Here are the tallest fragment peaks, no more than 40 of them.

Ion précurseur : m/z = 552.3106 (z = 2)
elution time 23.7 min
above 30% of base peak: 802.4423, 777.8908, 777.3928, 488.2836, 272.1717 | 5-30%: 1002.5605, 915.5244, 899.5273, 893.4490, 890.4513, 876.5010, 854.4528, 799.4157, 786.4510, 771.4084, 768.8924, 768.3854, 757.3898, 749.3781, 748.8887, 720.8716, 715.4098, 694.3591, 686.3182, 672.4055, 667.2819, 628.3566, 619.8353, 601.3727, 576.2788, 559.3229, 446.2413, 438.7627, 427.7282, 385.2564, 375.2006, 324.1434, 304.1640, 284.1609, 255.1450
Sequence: TSLSNILAER
Conf.: good
Formula: C46H82N14O17
Calculated monoisotopic mass: 1102.5982 Da
Mass error: +7.6 ppm
Matched intensity: 29%
Bonds covered: 8 of 9
Protein's organism: Myxococcus xanthus
Precursor neutral mass: 1102.607 Da
Peak annotations:
284.16: b3-H2O
304.16: y2
375.20: y3
488.28: y4
601.37: y5
715.41: y6
802.44: y7
915.52: y8
1002.56: y9
Probable second peptide in the scan: VGGSNRDLPEGWIPR [z=3] - y2 272.17, y3 385.26, y5 628.36, b7 686.32, y7 854.45

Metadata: The sample is from Myxococcus xanthus. Digestion protease: trypsin. Spectra were acquired by HCD fragmentation; the instrument was Orbitrap Exploris 480.